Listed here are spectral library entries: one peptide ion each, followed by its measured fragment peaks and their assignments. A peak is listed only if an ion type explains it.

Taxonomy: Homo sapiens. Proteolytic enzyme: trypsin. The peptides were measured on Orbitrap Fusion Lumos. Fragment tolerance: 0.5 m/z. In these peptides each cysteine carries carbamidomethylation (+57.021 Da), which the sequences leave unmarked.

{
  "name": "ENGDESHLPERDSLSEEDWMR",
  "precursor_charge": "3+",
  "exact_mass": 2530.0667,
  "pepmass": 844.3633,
  "x": [175.07, 244.04, 492.31, 493.33, 607.31, 751.31, 763.62, 769.37, 801.64, 825.54, 838.37, 864.41, 882.16, 950.62, 952.43, 953.42, 994.21, 1058.71, 1144.72],
  "ab": [52, 56, 130, 37, 35, 79, 164, 58, 107, 762, 999, 58, 312, 143, 94, 47, 160, 144, 164],
  "ann": ["y1", "b2", "y3", "y3 isotope", "y4", "b7-H2O", "y19³⁺", "b7", "y20³⁺", "y13²⁺", "p-H2O³⁺", "b8-H2O", "y14²⁺", "y15²⁺", "y7", "y7 isotope", "y16²⁺", "y17²⁺", "y19²⁺"]
}
P(correct): 0.99